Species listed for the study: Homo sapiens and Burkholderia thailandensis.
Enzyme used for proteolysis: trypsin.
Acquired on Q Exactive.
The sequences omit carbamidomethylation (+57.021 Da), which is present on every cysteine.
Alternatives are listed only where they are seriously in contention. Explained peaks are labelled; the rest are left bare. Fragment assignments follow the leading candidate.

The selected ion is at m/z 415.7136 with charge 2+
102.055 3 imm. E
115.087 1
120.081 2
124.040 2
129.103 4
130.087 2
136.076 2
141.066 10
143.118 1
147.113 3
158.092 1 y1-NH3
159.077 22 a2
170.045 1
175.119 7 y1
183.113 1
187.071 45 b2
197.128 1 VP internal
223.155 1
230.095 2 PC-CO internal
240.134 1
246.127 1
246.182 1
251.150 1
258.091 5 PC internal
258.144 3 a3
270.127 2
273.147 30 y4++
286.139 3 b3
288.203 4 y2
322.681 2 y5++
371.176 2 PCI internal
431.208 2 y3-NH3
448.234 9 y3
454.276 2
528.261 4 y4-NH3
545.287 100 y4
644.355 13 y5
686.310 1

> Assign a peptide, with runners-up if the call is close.
GEVPCIR
Match probability: 99%

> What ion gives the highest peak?
It is y4 at m/z 545.287: the last 4 residues (PCIR), charge 1+.

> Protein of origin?
Scavenger mRNA decapping enzyme C-term binding family protein (C7S16_6264, A0AAW9CLH6, Burkholderia thailandensis), residues 15 to 21.

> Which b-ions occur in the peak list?
b2 and b3.